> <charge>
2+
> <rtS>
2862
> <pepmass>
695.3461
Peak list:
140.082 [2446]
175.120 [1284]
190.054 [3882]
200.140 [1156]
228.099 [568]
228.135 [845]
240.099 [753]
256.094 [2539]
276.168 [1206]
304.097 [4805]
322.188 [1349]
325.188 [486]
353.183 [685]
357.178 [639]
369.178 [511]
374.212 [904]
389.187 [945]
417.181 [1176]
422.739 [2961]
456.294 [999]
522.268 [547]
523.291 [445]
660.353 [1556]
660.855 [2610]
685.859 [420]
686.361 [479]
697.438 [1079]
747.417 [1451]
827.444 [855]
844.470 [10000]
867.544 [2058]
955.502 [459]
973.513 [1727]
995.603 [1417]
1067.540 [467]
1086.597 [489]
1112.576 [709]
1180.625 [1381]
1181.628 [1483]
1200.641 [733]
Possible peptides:
* [+42.0106]-M[+15.9949]NLEPPKAEFR (99%)
Monoisotopic mass: 1388.6758 Da
Intensity explained: 63%
Source protein: Retinal rod rhodopsin-sensitive cGMP 3',5'-cyclic phosphodiesterase subunit gamma (PDE6G, P18545)
Precursor neutral mass: 1388.678 Da
Residues whose order the peaks leave open: P6-K7, A8-E9
Assigned peaks: 175.120 y1, 190.054 b1, 200.140 KA internal, 228.135 NL internal, 240.099 b2-CH4SO, 304.097 b2, 322.188 y2, 353.183 b3-CH4SO, 357.178 NLE internal, 374.212 y6 2+, 389.187 a3, 417.181 b3, 422.739 y7 2+, 522.268 y4, 523.291 PPKAE internal, 747.417 y6, 827.444 y7-NH3, 844.470 y7, 955.502 y8-H2O, 973.513 y8, 1086.597 y9, 1200.641 y10

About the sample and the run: The sample analysed here came from Homo sapiens. The sample: clinical group: histologically normal; time: adult; material: retina; extract: SDS-PAGE gel protein fractionation; method: gel fractionation, LTQ Orbitrap Elite; fraction: 22. Digestion protease: trypsin. Peptides were fragmented with HCD.